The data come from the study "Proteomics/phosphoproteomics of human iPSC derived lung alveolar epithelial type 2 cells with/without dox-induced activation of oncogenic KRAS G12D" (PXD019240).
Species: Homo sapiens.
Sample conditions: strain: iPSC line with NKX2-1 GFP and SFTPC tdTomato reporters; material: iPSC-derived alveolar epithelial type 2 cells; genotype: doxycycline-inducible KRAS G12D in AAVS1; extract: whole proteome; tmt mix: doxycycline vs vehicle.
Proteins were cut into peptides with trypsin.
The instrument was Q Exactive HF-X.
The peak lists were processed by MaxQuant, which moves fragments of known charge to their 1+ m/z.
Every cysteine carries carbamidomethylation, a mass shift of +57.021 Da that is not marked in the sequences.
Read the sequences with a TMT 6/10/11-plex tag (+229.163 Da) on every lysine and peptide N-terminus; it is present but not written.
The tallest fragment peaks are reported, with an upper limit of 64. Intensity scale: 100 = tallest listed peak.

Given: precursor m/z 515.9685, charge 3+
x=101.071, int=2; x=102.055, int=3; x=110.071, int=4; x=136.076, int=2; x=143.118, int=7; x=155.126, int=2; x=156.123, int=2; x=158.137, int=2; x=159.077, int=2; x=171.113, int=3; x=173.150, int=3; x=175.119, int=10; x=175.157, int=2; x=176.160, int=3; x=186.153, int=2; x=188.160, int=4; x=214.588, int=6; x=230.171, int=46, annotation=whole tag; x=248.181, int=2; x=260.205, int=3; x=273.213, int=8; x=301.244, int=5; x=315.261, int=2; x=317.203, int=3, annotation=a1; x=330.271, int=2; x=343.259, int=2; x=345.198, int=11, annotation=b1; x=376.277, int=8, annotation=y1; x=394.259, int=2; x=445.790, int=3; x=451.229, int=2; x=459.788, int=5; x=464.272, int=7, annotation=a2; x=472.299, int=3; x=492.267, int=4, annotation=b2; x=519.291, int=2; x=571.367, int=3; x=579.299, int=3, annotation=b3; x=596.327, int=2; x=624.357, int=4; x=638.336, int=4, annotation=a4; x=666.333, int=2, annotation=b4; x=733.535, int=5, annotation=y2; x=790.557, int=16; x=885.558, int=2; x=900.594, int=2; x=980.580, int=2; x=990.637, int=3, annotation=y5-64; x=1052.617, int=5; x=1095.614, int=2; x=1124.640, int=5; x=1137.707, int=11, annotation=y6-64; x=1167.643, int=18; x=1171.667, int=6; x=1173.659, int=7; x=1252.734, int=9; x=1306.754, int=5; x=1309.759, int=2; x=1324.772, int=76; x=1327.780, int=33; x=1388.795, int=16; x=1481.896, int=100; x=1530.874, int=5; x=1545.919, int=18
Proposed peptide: DFSSM[Oxidation]KK (fairly high)
Elemental formula: C60[13C]12H119N12[15N]3O19S
Theoretical neutral mass: 1544.8841 Da
Intensity explained: 20%
Bonds covered: 6 of 6
Protein: Large ribosomal subunit protein uL3 (RPL3, P39023)
Protein positions: 149-155
Species: Homo sapiens
Residues the ladder does not order: none